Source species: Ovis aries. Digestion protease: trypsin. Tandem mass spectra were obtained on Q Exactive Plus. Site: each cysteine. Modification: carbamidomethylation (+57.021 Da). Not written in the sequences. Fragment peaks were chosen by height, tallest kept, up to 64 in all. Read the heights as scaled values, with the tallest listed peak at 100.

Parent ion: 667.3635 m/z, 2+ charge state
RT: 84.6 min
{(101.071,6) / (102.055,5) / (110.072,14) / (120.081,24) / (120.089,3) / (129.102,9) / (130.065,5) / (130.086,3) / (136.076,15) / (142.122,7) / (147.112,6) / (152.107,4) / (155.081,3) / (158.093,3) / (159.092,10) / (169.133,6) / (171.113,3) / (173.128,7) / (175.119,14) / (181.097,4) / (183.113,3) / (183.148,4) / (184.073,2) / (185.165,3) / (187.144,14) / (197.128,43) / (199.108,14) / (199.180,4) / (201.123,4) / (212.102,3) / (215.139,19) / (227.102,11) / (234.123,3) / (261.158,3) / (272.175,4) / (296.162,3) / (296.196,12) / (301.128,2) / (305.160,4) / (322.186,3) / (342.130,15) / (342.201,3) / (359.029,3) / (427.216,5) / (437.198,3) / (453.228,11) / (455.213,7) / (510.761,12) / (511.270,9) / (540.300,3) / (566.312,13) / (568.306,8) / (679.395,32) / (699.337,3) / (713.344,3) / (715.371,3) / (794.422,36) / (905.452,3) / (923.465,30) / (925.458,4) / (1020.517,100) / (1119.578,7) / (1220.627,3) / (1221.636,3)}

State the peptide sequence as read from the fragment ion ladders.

Converting the precursor at m/z 667.3635 (2+) to neutral mass gives 1332.712 Da.

y ladder, read from the C-terminal end, beginning with water plus a proton (19.018):
y1 175.119: +156.101 = R
y2 322.186: +147.067 = F
y3 453.228: +131.042 = M
y4 566.312: +113.084 = L/I
y5 679.395: +113.083 = L/I
y6 794.422: +115.027 = D
y7 923.465: +129.043 = E
y8 1020.517: +97.052 = P
y9 1119.578: +99.061 = V
y10 1220.627: +101.049 = T
The last y ion falls 113.09 short of MH+, which corresponds to L/I

b ladder from the N-terminus, baseline proton = 1.007:
b2 215.139: +214.132 = a gap consistent with L/I + T
b? 540.300: +325.161 = an unassigned stretch

Spectrum assigned to LTVPEDLLMFR (calc. 1332.711 Da). The steps do not tell L from I, so the letters chosen there are not shown by the ladders.

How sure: very strong, 99%
Annotated peaks:
mz,ion
175.119,y1 +R
322.186,y2 +F
453.228,y3 +M
566.312,y4 +L
679.395,y5 +L
794.422,y6 +D
923.465,y7 +E
1020.517,y8 +P
510.761,y8++
1119.578,y9 +V
1220.627,y10 +T
215.139,b2 +LT
540.300,b5 +VPE
158.093,y1-NH3
305.160,y2-NH3
905.452,y7-H2O
197.128,b2-H2O
296.196,b3-H2O
187.144,a2
173.128,TV-CO internal
183.113,TV-H2O internal
199.108,PE-CO internal
201.123,TV internal
227.102,PE internal
342.130,PED internal
342.201,DLL internal
427.216,TVPE internal
455.213,PEDL internal
699.337,PEDLLM internal
102.055,immonium E
120.081,immonium F
1221.636,y10 iso1